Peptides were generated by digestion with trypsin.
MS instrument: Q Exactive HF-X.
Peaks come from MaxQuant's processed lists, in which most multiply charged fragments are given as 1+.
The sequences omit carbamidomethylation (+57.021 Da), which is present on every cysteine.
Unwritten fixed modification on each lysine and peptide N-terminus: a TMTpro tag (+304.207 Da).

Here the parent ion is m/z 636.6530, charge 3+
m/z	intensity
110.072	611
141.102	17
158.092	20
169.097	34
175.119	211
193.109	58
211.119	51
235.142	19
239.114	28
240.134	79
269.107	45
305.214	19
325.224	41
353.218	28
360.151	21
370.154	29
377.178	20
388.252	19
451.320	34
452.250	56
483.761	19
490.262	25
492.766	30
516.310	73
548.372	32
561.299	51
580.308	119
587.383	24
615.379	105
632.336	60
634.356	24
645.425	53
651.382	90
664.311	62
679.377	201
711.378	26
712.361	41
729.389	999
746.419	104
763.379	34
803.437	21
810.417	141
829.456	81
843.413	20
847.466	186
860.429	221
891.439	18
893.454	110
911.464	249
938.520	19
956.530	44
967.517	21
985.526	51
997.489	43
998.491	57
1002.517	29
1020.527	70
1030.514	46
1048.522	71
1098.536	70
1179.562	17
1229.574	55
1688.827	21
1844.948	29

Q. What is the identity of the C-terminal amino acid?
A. R (arginine).

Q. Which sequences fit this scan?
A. M[Oxidation]QVMTHMPAAISDR
Certainty: 0.99

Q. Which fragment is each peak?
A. 729.389: y7, 110.072: imm H, 911.464: b5, 860.429: y8, 175.119: y1, 679.377: b3, 847.466: b5-CH4SO, 810.417: b4, 580.308: b2, 893.454: b5-H2O, 615.379: b3-CH4SO, 746.419: b4-CH4SO, 651.382: a3, 240.134: internal PAA, 516.310: b2-CH4SO, 1048.522: b6, 1098.536: y10, 1020.527: a6, 632.336: y6, 452.250: b1, 1229.574: y11, 561.299: y5, 211.119: internal TH-CO, 1030.514: b6-H2O, 269.107: internal HM, 997.489: y9, 712.361: y7-NH3, 169.097: internal PA, 370.154: internal MTH, 353.218: internal PAAI, 239.114: internal TH, 711.378: y7-H2O, 490.262: y4, 360.151: y3-NH3, 377.178: y3, 158.092: y1-NH3, 305.214: intact tag, 141.102: internal PA-CO, 1179.562: b7

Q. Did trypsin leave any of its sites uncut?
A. None were missed.

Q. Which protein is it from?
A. D-beta-hydroxybutyrate dehydrogenase, mitochondrial (BDH1, A0A9F5JFF0), residues 331 to 344.

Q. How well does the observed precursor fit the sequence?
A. The mass error is -0.9 ppm, as the calculated m/z is 636.6535.

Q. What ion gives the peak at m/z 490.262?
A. The identity of the m/z 490.262 peak is y4: the last 4 residues (ISDR), charge 1+.